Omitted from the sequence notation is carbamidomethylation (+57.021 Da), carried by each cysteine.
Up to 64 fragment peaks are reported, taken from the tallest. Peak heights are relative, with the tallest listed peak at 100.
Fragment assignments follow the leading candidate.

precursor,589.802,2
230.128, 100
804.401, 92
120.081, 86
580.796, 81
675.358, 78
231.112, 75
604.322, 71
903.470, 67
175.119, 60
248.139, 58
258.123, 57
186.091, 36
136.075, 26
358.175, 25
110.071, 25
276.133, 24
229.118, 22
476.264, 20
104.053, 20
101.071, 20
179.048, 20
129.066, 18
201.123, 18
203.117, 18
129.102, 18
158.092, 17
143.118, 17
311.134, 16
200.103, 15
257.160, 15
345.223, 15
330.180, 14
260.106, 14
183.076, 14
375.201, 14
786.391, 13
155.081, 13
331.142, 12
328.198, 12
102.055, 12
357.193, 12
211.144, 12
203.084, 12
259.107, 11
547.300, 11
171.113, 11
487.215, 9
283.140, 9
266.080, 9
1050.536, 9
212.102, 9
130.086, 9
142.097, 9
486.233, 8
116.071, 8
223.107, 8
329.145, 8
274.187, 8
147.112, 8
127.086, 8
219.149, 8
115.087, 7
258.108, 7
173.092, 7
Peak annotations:
  175.12 y1
  274.19 y2
  345.22 y3
  476.26 y4
  547.30 y5
  604.32 y6
  675.36 y7
  804.40 y8
  903.47 y9
  1050.54 y10
  276.13 b2
  375.20 b3
  158.09 y1-17
  257.16 y2-17
  328.20 y3-17
  786.39 y8-18
  258.12 b2-18
  259.11 b2-17
  357.19 b3-18
  358.18 b3-17
  486.23 b4-18
  487.22 b4-17
  101.07 a1
  248.14 a2
  580.80 prec-18^2+
  129.07 int. AG
  143.12 int. AV-28
  171.11 int. AV
  200.10 int. AGA
  201.12 int. VE-28
  203.08 int. AM
  229.12 int. VE
  258.11 int. EAG
  260.11 int. GAM
  329.15 int. EAGA
  331.14 int. AGAM
  102.06 E immonium
  104.05 M immonium
  120.08 F immonium
Candidates, best first:
1) QFVEAGAMAVR [confident, 99%]
Modifications: none; Elemental formula: C51H83N15O15S; Monoisotopic mass: 1177.5914 Da; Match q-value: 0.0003; Source protein: T-complex protein 1 subunit alpha (Bma-cct-1, A0A0K0JJG4); Position in protein: 303-313; Organism: Brugia malayi

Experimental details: The analysed material came from Brugia malayi. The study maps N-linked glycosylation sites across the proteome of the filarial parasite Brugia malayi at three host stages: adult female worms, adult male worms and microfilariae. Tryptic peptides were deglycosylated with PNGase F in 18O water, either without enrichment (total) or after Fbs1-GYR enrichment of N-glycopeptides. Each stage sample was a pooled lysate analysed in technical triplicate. Experimental condition: material: microfilariae; time: microfilariae; treatment: PNGase F deglycosylation in 18O water; extract: total tryptic peptides (no enrichment). Cleaved with trypsin. For these measurements the instrument was Q Exactive and fragmentation was done by HCD.